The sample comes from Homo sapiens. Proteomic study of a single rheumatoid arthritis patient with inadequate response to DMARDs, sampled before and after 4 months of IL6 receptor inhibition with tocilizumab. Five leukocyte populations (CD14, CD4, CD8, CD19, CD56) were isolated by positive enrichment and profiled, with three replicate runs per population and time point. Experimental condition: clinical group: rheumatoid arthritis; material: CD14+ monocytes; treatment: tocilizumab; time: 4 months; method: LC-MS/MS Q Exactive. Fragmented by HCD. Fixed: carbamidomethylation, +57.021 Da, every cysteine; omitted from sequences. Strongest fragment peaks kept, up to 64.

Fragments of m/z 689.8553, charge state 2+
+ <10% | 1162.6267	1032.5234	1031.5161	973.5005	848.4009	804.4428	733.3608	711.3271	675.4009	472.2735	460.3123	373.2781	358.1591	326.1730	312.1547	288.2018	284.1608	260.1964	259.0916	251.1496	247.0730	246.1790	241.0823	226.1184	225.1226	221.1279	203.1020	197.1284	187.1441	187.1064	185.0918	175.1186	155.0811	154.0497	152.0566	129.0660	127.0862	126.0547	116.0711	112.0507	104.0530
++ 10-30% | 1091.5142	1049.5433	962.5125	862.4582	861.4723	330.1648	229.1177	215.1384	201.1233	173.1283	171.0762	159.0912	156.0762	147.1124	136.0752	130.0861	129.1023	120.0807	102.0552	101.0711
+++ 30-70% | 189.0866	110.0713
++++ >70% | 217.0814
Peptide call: SELSTGETNSLIK, confident
Modifications: none
Chemical formula: C57H99N15O24
Theoretical neutral mass: 1377.6987 Da
Error: -2.0 ppm
Explained intensity: 54%
From protein: Toll-like receptor 2 (TLR2, O60603)
Species: Homo sapiens
Observed mass: 1377.696 Da
Residues whose order the peaks leave open: S1-E2, T8-N9
Fragment ions:
b2: 217.0814
a2: 189.0866
int. LS: 201.1233
y1-H2O: 129.1023
y10: 1049.5433
y9: 962.5125
y1: 147.1124
immonium E: 102.0552
y8: 861.4723
int. LS-CO: 173.1283
y1-NH3: 130.0861
b3: 330.1648
y6: 675.4009
y4: 460.3123
y2: 260.1964
b3-H2O: 312.1547
y11: 1162.6267
y7: 804.4428
y3: 373.2781
y10-NH3: 1032.5234